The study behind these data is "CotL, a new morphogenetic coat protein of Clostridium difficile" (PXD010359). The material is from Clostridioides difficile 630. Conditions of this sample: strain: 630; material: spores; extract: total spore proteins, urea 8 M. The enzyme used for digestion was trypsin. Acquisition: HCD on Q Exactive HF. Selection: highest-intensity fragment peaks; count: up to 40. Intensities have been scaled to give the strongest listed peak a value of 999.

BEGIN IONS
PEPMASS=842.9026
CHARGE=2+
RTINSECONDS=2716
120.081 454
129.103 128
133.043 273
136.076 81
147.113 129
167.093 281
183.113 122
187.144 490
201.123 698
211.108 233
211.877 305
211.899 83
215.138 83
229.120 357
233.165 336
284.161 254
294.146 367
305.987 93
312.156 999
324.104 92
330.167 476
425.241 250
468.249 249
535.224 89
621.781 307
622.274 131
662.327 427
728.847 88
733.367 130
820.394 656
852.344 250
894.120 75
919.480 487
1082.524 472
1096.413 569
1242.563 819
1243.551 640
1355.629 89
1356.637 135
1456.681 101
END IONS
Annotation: y1 (147.113), y4 (468.249), y5 (662.327), y6 (733.367), y7 (820.394), y8 (919.480), y9 (1082.524), y10 (1242.563), y10++ (621.781), y11 (1355.629), y12 (1456.681), y12++ (728.847), b2 (229.120), b3 (330.167), y1-H2O (129.103), b2-H2O (211.108), b3-H2O (312.156), b4-H2O (425.241), a2 (201.123), int. TI-CO (187.144), int. TI (215.138), int. C[+57.0215]Y (324.104), C(cam) immonium (133.043), Y immonium (136.076), y11 M+1 (1356.637)
ID: EVTIC[+57.0215]YVSAH[+57.0215]GYTK (prob. 0.75)